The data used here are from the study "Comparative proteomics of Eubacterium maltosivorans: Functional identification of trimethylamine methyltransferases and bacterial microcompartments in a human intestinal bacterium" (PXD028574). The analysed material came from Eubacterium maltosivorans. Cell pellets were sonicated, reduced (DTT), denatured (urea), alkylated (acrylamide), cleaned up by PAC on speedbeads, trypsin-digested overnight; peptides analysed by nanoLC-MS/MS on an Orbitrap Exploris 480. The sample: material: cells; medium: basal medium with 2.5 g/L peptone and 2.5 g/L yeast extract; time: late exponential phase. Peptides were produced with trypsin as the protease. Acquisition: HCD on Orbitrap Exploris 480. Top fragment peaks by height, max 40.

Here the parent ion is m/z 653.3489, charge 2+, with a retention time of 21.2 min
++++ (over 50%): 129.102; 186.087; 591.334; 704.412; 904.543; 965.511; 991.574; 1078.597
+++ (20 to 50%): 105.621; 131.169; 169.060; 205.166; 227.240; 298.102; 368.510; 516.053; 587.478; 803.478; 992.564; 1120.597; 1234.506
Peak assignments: y1-H2O 129.102, b2-NH3 169.060, b2 186.087, b3-NH3 298.102, y5 591.334, y6 704.412, y7 803.478, y8 904.543, y9 991.574, y10 1120.597
Interpretation: ANESTVITTLEK - 99%
Modifications: none; Formula: C55H96N14O22; Calculated monoisotopic mass: 1304.6824 Da; Matched intensity: 59%; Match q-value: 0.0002; Taxon: Eubacterium maltosivorans; Residues whose order the peaks leave open: A1-N2, T8-K12